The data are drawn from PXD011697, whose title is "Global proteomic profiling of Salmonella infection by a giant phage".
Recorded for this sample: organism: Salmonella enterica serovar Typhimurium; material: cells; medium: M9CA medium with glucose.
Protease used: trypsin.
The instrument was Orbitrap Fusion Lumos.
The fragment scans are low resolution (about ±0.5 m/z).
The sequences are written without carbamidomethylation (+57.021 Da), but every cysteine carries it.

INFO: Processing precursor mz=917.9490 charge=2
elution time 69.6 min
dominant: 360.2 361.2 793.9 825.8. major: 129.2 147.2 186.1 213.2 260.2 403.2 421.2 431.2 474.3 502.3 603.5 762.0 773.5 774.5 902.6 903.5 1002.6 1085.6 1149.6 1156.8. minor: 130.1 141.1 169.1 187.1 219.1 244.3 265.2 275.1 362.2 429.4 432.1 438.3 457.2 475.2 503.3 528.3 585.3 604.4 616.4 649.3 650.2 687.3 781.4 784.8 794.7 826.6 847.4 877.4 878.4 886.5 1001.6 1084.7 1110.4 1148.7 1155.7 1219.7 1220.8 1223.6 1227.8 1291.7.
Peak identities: 129.2 y1-H2O; 147.2 y1; 169.1 b2-NH3; 186.1 b2; 260.2 y2; 265.2 b3-H2O; 361.2 y3; 362.2 y3 isotope; 474.3 y4; 528.3 b5-NH3; 585.3 y5-H2O; 603.5 y5; 616.4 b6; 687.3 b7; 773.5 y7; 902.6 y8; 1001.6 y9; 1148.7 y10; 1219.7 y11
Peptide: ANPDM[+15.9949]AAM[+15.9949]VEGIELTLK
How sure: likely
Alternatives: ANPDMSAM[+15.9949]VEGIELTLK - unlikely
Another sequence also explains some of the peaks.
Observed mass: 1833.883 Da